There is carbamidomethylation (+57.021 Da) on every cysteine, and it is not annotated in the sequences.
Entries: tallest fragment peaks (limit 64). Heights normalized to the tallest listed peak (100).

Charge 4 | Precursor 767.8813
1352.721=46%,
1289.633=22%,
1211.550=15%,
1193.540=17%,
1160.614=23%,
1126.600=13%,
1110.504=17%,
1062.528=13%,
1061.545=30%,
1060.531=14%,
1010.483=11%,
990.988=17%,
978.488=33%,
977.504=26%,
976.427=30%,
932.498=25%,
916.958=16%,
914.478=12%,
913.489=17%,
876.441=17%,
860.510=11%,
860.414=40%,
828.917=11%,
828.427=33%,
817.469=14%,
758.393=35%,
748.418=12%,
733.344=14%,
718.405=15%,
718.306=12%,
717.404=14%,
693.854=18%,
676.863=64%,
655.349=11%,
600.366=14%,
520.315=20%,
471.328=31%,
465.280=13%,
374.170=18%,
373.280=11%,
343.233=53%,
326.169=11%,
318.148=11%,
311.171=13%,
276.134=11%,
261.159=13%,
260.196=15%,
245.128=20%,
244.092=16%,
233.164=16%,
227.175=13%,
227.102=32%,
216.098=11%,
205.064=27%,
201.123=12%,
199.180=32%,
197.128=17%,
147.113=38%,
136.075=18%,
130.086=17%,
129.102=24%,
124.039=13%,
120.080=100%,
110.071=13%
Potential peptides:
1. LSQFQENELFLGM(+15.99)YPEEHFIEKPVK (0.99)
Formula: C142H210N32O42S | Monoisotopic mass: 3067.5001 Da | Mass error: -1.3 ppm | Explained intensity: 57% | Backbone bonds with an ion: 12 of 24 | Protein's organism: Homo sapiens | Observed mass: 3067.496 Da
Interpreted peaks:
110.071: imm H
120.080: imm F
129.102: y1-H2O
130.086: y1-NH3
136.075: imm Y
147.113: y1
197.128: internal PV
201.123: b2
205.064: internal GM(+15.99)
216.098: internal SQ
227.102: internal PE
233.164: internal LF-CO
244.092: internal EN
261.159: internal LF
276.134: internal QF
311.171: b3-H2O
318.148: internal LGM(+15.99)
343.233: y3
471.328: y4
600.366: y5
676.863: y11++
733.344: b6
758.393: y12++
828.427: y14-CH4SO++
860.414: y14++
860.510: y7
916.958: y15++
976.427: b8
1352.721: y11

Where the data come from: Species: Homo sapiens. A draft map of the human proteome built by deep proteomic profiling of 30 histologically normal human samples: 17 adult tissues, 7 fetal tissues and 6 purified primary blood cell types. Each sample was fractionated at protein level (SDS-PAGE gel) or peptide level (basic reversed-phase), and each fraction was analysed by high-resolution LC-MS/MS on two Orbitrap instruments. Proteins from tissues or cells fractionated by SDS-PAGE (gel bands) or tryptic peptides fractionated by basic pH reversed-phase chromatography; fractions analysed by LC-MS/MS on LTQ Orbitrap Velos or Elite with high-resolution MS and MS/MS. Sample details: clinical group: histologically normal; time: adult; material: B cells; extract: basic reversed-phase peptide fractionation; method: basic reversed-phase fractionation, LTQ Orbitrap Elite; fraction: 14. Fragmentation was done with HCD.